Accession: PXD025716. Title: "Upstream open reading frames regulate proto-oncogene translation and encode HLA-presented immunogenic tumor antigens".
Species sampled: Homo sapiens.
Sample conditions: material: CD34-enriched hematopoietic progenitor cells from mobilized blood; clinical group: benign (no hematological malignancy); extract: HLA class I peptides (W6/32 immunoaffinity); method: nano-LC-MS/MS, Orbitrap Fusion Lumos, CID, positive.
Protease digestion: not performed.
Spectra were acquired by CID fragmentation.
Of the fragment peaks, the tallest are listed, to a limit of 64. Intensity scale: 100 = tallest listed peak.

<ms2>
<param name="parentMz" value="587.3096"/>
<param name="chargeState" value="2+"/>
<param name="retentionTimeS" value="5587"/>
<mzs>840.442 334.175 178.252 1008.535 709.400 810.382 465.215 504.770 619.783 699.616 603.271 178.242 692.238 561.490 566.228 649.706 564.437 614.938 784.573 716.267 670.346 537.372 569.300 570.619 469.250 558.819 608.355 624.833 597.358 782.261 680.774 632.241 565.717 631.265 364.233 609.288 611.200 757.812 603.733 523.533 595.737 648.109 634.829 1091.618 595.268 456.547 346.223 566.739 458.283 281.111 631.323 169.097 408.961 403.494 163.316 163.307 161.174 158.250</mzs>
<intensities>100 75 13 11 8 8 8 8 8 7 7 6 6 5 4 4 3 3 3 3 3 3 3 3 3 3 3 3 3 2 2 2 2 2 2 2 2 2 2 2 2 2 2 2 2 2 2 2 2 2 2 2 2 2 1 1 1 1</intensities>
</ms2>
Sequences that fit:
#1 HILPFTMPAF (0.99)
Mods: none; Elemental formula: C58H84N12O12S; Calculated mass: 1172.6052 Da; Share of listed intensity explained: 62%; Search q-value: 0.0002; Taxon: Homo sapiens; Stretches of unproven order: H1-L3, P4-F5
Interpreted peaks: 169.097: int(PA) | 334.175: y3 | 346.223: b3-H2O | 364.233: b3 | 465.215: y4 | 469.250: b8++ | 504.770: b9++ | 608.355: b5 | 709.400: b6 | 810.382: y7 | 840.442: b7 | 1008.535: b9